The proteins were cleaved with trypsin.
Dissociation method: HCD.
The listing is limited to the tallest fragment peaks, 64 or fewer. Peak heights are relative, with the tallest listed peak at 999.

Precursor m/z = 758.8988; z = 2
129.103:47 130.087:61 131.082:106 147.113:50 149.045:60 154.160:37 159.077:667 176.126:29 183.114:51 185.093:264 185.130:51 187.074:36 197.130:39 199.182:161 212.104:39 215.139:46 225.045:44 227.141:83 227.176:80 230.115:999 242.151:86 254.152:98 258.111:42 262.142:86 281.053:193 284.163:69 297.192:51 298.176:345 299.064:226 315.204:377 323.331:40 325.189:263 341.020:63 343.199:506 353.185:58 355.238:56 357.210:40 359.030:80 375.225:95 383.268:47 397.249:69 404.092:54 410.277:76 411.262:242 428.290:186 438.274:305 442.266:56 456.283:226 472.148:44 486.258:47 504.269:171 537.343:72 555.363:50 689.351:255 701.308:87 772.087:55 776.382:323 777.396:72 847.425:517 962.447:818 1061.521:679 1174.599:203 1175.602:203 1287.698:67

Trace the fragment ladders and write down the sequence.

From precursor m/z 758.8988 and charge 2+, the neutral mass comes to 1515.783 Da.

The y-ion series, read from the C-terminus, with a start of 19.018 (water plus a proton):
y1 147.113: +128.095 = K
y2 262.142: +115.029 = D
y3 375.225: +113.083 = L/I
y4 504.269: +129.044 = E
y6 689.351: +185.082 = possibly A + N, or G + Q (order not shown)
y7 776.382: +87.031 = S
y8 847.425: +71.043 = A
y9 962.447: +115.022 = possibly D
y10 1061.521: +99.074 = V
y11 1174.599: +113.078 = L/I
Final y -> MH+: 342.19 = possibly R + W (order not shown)

For the b series, read from the N-terminus and start from a proton (1.007):
b2 159.077: +158.070 = possibly A + S, or G + T (order not shown)
b3 230.115: +71.038 = A
b4 343.199: +113.084 = L/I
b5 456.283: +113.084 = L/I

Together the steps give [158.070 Da]ALLV[115.022 Da]AS[185.082 Da]ELDK, with each open stretch written as its mass. I and L are not distinguished.

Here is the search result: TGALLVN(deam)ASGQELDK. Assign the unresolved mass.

TG accounts for the 158.070 gap (calc. 158.069).
N(deam) accounts for the 115.022 gap (calc. 115.027).
GQ accounts for the 185.082 gap (calc. 185.080).
Total: 1515.778 Da calculated, 1515.783 Da from the precursor.

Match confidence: 99%
Annotation: 129.103 (y1-H2O) | 130.087 (y1-NH3) | 131.082 (a2) | 147.113 (y1) | 159.077 (b2) | 185.130 (AL internal) | 187.074 (N(deam)A internal) | 199.182 (LL-CO internal) | 212.104 (b3-H2O) | 227.176 (LL internal) | 230.115 (b3) | 242.151 (GAL internal) | 258.111 (QE internal) | 262.142 (y2) | 315.204 (a4) | 325.189 (b4-H2O) | 343.199 (b4) | 355.238 (GALL internal) | 375.225 (y3) | 428.290 (a5) | 438.274 (b5-H2O) | 456.283 (b5) | 486.258 (y4-H2O) | 504.269 (y4) | 537.343 (b6-H2O) | 689.351 (y6) | 776.382 (y7) | 847.425 (y8) | 962.447 (y9) | 1061.521 (y10) | 1174.599 (y11) | 1175.602 (y11 M+1)